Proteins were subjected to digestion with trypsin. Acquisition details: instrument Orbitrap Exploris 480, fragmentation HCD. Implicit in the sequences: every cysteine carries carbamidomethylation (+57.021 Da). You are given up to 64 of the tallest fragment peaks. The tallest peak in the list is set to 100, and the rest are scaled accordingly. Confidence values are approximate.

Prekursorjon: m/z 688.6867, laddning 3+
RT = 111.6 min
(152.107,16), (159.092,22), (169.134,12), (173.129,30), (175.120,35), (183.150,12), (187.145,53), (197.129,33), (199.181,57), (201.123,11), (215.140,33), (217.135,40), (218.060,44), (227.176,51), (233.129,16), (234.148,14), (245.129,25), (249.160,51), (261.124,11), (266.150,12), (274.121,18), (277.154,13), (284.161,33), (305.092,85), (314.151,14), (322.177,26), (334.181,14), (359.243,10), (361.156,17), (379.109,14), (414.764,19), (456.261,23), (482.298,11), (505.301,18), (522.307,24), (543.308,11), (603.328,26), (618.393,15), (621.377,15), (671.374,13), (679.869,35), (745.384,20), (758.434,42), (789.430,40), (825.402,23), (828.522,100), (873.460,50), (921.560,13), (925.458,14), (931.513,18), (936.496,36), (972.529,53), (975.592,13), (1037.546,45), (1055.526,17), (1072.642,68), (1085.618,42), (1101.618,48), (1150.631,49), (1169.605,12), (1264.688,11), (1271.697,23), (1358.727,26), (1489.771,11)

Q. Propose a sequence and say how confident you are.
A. LTSLCMSWLVDHVYAIR
Estimated probability: 99%

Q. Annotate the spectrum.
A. a2 = 187.145 | y8 = 972.529 | y7 = 873.460 | y6 = 758.434 | y9 = 1085.618 | y1 = 175.120 | y11(2+) = 679.869 | b2-H2O = 197.129 | b3-H2O = 284.161 | b2 = 215.140 | y11 = 1358.727 | y4 = 522.307 | y13(2+) = 825.402 | y10 = 1271.697 | Imm-W = 159.092 | y12(2+) = 745.384 | internal SLC = 361.156 | y5 = 621.377 | internal CMS = 379.109 | y15(2+) = 925.458 | y9(2+) = 543.308 | y12 = 1489.771 | y3 = 359.243
Probably mixed in: LYGLDQLLSEVK, 2+, precursor 689.39. Ions: b2 = 277.154 | b3 = 334.181 | y8 = 931.513 | y10 = 1101.618 | y11 = 1264.688